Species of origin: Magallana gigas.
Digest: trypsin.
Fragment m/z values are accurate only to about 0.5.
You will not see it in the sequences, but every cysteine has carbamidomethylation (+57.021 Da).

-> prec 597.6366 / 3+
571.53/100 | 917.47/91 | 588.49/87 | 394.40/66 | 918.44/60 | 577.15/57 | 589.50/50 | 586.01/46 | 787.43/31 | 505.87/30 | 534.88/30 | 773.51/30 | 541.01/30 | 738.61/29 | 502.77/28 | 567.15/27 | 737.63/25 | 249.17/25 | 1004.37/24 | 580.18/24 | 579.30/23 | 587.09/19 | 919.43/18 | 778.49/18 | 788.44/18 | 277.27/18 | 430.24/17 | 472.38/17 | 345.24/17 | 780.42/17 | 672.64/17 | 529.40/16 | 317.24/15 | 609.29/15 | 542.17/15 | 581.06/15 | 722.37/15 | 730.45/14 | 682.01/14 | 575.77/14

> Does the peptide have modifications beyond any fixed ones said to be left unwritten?
Negative.

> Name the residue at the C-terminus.
R, arginine.

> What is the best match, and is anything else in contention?
  DAQDTKDETPLFLAAR - 0.99

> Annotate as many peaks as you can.
317.24 y3
394.40 y7²⁺
430.24 y4
502.77 b9²⁺
567.15 y10²⁺
577.15 y5
737.63 b13²⁺
773.51 b14²⁺
787.43 y7
788.44 y7 13C
1004.37 b9

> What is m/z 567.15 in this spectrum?
m/z 567.15 = y10²⁺; the last 10 residues (DETPLFLAAR), charge 2+.

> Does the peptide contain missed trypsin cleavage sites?
No cut occurred after K6, so the count is 1.

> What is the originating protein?
Neurogenic locus Notch protein (A0A8W8LEC4), residues 1882 to 1897; number of other genes with the same peptide: 1.

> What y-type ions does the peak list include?
y3, y4, y5, y7 and y10.